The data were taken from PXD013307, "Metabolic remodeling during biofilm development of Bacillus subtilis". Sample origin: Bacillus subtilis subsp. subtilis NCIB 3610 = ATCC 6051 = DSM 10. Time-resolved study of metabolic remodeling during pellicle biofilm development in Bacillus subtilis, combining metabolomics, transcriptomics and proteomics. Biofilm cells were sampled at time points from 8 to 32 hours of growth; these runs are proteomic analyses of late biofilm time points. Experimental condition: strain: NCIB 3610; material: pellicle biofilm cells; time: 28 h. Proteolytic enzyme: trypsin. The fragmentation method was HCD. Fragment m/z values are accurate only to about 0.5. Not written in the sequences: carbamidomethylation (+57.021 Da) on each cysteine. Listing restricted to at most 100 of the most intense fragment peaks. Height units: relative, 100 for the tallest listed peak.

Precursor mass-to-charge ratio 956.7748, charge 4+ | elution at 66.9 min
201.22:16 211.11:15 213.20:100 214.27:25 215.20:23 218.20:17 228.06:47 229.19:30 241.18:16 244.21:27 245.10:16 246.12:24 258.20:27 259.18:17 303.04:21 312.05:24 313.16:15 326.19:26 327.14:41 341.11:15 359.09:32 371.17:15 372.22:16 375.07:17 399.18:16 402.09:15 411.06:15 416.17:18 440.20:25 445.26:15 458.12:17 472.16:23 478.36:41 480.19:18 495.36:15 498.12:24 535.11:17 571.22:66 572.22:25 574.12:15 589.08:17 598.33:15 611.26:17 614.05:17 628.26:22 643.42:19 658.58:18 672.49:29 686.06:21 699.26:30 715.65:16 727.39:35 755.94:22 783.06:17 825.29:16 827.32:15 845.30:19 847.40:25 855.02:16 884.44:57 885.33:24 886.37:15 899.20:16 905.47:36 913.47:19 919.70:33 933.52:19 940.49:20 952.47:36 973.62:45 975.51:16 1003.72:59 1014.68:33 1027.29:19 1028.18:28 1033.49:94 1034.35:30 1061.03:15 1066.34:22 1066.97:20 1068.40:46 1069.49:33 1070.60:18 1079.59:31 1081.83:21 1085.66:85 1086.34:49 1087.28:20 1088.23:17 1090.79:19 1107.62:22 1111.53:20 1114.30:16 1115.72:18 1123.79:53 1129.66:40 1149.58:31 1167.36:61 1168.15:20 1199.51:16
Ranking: none found
Observed mass: 3823.070 Da